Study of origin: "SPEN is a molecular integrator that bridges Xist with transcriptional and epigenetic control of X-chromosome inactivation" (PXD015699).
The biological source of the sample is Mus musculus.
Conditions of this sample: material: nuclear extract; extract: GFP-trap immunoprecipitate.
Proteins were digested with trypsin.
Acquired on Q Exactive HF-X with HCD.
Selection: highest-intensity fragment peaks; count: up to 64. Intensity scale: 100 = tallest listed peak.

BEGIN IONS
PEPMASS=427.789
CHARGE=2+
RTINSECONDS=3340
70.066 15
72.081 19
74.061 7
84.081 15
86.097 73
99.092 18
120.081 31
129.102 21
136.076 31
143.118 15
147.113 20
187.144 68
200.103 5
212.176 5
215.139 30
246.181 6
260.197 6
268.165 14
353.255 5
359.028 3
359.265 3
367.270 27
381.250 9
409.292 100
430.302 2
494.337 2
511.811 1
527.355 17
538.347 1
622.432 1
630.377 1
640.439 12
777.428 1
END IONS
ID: TLLPAVIK
Probability correct: 0.99
Molecular formula: C41H75N9O10
Monoisotopic mass: 853.5637 Da
Intensity explained: 57%
Backbone bonds with an ion: 6 of 7
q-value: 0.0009
Source protein: IQ motif containing GTPase activating protein 3 (Iqgap3, F8VQ29)
Protein positions: 760-767
Observed mass: 853.563 Da
Order not shown by the fragments: T1-L2
Peak identities: imm P (70.066), imm V (72.081), a1+ (74.061), imm K-NH3 (84.081), imm L/I (86.097), y1-H2O+ (129.102), y1+ (147.113), a2+ (187.144), b2+ (215.139), y2+ (260.197), internal-PAV (268.165), y3+ (359.265), internal-LPAV (381.250), y4+ (430.302), y5+ (527.355), y6+ (640.439)